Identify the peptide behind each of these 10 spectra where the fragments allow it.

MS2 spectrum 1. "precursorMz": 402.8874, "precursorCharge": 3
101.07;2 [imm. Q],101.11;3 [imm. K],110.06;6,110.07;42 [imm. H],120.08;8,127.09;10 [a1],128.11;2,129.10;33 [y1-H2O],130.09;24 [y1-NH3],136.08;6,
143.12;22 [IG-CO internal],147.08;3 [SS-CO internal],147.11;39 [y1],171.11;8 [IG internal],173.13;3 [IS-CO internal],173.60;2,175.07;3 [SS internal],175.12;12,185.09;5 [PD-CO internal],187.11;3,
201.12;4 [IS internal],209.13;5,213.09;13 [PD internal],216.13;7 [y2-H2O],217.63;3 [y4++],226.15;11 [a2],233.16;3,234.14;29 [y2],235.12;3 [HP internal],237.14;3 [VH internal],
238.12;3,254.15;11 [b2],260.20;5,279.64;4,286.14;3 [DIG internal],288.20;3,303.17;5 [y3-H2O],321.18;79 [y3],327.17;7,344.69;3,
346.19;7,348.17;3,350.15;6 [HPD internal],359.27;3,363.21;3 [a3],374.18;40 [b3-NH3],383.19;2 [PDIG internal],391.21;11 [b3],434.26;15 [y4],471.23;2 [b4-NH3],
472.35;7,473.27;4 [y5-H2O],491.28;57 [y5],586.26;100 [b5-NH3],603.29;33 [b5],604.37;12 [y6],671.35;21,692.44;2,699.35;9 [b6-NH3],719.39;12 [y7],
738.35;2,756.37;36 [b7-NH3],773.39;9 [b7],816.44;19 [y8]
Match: (+26.02)-QVHPDIGISSK
Confidence in the match: 50%
Also possible: none close

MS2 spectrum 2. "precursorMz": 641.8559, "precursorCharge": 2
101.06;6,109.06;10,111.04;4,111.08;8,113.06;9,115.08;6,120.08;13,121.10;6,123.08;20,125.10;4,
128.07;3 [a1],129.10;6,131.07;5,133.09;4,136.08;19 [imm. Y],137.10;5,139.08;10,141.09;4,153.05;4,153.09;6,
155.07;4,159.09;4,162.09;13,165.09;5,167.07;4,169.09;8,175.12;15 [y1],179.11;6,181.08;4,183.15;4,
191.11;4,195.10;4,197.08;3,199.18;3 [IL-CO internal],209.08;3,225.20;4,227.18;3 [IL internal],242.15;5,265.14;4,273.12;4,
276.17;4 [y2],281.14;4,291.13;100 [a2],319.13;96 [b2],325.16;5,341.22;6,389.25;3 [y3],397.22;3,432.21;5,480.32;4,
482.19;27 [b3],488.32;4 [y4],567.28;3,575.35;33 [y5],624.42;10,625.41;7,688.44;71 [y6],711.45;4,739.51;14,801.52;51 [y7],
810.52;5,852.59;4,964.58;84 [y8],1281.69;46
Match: (+26.02)-EYYILSVLTR
Confidence in the match: 90%
Also possible: none close
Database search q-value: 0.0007

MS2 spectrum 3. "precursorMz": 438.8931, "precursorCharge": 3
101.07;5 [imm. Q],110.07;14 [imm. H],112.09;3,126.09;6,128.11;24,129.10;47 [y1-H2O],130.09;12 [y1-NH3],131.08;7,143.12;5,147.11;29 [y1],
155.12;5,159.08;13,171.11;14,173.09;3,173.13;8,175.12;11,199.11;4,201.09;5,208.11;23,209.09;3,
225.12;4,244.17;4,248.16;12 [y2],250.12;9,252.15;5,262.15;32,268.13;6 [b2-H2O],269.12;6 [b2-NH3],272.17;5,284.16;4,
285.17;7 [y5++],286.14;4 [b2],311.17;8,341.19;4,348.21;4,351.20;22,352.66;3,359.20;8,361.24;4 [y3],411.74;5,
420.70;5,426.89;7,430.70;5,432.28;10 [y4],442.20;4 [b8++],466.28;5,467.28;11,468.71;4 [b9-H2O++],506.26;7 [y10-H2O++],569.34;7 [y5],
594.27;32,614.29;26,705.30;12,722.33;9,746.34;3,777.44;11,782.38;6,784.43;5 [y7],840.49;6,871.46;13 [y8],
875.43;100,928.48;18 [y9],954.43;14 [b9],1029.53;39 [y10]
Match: (+42.01)-DKTGSSQHAITK
Confidence in the match: 85%
Also possible: none close
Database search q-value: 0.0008

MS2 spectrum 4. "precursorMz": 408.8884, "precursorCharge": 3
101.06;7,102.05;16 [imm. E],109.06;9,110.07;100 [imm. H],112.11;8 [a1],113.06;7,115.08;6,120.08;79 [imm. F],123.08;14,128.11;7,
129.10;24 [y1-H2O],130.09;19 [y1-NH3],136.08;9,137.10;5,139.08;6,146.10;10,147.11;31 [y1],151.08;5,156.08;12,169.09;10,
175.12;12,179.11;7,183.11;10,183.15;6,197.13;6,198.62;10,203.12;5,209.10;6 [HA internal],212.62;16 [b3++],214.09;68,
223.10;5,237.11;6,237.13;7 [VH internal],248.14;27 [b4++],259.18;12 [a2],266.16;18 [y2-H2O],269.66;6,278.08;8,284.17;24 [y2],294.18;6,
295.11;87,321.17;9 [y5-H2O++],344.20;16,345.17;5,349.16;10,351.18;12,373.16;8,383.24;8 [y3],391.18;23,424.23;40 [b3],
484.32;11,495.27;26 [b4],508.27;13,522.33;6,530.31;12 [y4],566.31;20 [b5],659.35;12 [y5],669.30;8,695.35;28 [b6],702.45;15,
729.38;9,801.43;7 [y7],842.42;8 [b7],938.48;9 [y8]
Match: (+26.02)-LFHAAEFVHK
Confidence in the match: 85%
Also possible: none close
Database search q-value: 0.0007

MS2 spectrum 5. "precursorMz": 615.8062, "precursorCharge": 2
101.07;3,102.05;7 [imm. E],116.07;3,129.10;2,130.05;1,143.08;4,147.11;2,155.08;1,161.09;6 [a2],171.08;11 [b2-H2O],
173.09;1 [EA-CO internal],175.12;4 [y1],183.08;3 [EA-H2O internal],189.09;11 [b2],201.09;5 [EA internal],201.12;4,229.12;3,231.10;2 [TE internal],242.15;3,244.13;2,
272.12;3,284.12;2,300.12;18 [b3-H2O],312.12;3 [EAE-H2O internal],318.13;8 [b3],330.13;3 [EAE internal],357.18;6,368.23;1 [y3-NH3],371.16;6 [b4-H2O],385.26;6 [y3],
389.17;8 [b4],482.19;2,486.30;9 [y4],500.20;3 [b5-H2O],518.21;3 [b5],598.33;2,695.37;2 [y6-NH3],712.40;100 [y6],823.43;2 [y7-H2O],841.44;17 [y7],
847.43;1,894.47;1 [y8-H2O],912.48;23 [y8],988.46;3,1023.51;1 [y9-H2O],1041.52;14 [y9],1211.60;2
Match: STEAEPETPIR as its M+1 isotope
Confidence in the match: 99%
Also possible: none close
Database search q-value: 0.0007

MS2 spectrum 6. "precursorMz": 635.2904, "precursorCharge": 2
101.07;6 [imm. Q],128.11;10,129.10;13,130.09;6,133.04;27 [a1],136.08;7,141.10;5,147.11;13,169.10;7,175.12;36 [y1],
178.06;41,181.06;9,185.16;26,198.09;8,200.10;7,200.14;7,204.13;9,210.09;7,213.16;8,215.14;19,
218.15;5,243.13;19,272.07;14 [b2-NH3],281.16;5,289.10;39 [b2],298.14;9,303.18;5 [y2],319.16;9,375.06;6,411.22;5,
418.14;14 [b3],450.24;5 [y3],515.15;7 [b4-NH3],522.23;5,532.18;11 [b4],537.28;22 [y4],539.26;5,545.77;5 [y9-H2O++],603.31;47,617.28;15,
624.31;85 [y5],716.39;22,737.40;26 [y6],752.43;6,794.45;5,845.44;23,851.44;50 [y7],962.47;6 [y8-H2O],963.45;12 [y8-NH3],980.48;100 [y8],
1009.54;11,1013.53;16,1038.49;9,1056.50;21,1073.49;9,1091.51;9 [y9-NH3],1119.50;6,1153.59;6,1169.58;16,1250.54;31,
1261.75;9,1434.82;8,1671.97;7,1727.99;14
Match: C(+57.02)QENISSFQR as its M+1 isotope
Confidence in the match: 99%
Also possible: none close
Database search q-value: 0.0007

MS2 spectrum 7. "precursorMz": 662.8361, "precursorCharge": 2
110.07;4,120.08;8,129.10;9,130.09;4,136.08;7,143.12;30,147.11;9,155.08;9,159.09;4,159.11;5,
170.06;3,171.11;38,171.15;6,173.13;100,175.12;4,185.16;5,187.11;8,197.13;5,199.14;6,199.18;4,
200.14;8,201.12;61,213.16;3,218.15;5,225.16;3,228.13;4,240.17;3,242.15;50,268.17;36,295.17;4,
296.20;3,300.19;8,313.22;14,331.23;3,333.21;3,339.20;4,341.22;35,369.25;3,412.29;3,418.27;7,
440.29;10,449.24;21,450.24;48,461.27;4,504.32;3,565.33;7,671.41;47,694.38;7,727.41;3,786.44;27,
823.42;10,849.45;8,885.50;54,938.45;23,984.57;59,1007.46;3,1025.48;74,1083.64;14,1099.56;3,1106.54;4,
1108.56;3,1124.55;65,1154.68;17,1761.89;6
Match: unknown

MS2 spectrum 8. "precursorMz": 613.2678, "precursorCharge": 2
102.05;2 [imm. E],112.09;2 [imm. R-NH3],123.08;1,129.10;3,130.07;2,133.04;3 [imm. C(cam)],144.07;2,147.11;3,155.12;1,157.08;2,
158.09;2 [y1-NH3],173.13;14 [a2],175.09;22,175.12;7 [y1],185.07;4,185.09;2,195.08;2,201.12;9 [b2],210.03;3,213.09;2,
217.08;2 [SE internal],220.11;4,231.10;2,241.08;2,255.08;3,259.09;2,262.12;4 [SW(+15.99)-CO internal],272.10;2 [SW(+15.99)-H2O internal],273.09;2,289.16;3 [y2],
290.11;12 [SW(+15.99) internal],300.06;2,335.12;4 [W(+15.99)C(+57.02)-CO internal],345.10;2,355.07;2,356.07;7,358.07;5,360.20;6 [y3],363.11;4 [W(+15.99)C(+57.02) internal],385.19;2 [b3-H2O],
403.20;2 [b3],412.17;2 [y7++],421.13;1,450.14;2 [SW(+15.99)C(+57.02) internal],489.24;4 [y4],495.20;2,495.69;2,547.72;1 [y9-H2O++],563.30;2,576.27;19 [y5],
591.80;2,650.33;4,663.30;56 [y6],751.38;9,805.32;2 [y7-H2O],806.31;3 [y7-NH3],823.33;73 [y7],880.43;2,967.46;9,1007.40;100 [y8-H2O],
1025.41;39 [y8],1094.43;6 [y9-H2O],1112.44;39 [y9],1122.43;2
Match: ISW(+15.99)C(+57.02)SSEANR
Confidence in the match: 90%
Also possible: none close
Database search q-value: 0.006

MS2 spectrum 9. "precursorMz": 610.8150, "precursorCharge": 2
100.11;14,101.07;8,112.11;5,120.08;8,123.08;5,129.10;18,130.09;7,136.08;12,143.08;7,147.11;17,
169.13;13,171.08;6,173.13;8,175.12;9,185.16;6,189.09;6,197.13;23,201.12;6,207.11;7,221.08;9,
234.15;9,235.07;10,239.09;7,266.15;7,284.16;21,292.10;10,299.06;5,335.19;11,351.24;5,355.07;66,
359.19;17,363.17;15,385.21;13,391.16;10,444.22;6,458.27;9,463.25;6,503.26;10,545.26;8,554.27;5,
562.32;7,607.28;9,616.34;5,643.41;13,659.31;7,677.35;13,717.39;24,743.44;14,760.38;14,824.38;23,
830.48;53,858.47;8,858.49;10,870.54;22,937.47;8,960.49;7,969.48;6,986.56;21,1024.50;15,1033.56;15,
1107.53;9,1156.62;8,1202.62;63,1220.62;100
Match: not identified

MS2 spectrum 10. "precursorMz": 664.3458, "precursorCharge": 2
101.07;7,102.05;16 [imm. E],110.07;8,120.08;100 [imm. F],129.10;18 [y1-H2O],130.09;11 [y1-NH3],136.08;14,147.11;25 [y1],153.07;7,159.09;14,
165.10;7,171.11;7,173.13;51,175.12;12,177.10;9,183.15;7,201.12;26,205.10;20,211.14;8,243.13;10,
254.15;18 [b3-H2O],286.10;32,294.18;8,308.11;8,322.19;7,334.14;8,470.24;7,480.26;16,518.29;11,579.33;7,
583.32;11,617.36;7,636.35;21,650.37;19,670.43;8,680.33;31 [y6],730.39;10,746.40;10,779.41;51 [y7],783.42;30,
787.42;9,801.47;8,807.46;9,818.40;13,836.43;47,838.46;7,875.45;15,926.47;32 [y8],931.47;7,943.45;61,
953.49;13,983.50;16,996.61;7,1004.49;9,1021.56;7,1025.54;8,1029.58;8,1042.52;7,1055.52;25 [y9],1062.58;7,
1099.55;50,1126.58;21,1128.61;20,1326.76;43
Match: ASLEFVFNTGNK as its M+1 isotope
Confidence in the match: 80%
Also possible: none close

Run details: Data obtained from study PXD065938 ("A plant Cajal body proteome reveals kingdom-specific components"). Sample origin: Nicotiana benthamiana. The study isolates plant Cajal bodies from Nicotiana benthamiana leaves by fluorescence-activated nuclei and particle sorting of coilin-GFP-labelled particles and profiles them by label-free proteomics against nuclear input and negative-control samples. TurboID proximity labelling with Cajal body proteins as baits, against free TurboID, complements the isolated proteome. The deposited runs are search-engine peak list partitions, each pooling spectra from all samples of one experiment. Formaldehyde-fixed leaves; FANS then FAPS of CoilinA-GFP particles, ultracentrifugation; or TurboID biotin labelling with streptavidin enrichment. SDS-PAGE in-gel digestion, C18 StageTips; nanoLC-MS/MS on Exploris 480 (top20 HCD) or Q Exactive HF (top7). Proteins were digested with trypsin. The peak lists were processed by MaxQuant, which moves fragments of known charge to their 1+ m/z.